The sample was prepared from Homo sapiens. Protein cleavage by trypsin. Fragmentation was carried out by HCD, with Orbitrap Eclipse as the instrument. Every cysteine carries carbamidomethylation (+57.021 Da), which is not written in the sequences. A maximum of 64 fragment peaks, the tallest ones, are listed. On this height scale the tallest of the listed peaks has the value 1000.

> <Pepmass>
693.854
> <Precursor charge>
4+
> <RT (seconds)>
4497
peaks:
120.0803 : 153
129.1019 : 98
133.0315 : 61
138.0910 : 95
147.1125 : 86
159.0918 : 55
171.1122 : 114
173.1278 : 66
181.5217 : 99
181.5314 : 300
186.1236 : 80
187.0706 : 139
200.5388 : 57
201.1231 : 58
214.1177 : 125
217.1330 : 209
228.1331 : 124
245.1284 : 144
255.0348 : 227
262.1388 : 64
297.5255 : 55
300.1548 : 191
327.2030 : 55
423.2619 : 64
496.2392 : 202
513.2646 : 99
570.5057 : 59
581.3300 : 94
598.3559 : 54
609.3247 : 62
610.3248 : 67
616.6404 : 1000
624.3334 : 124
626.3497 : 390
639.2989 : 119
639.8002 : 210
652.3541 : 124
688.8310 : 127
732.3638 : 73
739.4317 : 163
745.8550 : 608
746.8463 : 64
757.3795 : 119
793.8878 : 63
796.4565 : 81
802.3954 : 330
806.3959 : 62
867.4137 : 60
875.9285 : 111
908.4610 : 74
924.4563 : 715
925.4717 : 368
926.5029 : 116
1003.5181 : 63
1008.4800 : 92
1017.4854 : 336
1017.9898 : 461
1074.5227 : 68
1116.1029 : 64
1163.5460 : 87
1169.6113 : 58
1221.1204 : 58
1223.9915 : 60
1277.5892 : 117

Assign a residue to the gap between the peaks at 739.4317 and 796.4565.
Between the peaks lies a gap of 57.0248, matching glycine (G), for which the residue mass is 57.0215.

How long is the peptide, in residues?
Length: 24 residues.

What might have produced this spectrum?
LGEINVIGEPFLNVNCEHIKSFDK
Posterior probability: 99%

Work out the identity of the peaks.
147.1125 is y1 | 262.1388 is y2 | 496.2392 is y4 | 624.3334 is y5 | 1003.5181 is y8 | 1163.5460 is y9 | 1277.5892 is y10 | 639.2989 is y10²⁺ | 688.8310 is y11²⁺ | 745.8550 is y12²⁺ | 802.3954 is y13²⁺ | 875.9285 is y14²⁺ | 924.4563 is y15²⁺ | 616.6404 is y15³⁺ | 1017.4854 is y17²⁺ | 171.1122 is b2 | 300.1548 is b3 | 626.3497 is b6 | 739.4317 is b7 | 796.4565 is b8 | 1169.6113 is b11 | 129.1019 is y1-H2O | 793.8878 is y13-NH3²⁺ | 867.4137 is y14-NH3²⁺ | 1008.4800 is y17-H2O²⁺ | 609.3247 is b6-NH3 | 908.4610 is b9-NH3 | 598.3559 is a6 | 186.1236 is internal-NV-CO | 187.0706 is internal-GE | 214.1177 is internal-NV | 217.1330 is internal-PF-CO | 228.1331 is internal-IN | 245.1284 is internal-PF | 327.2030 is internal-INV | 120.0803 is immonium F | 1017.9898 is y17²⁺ M+1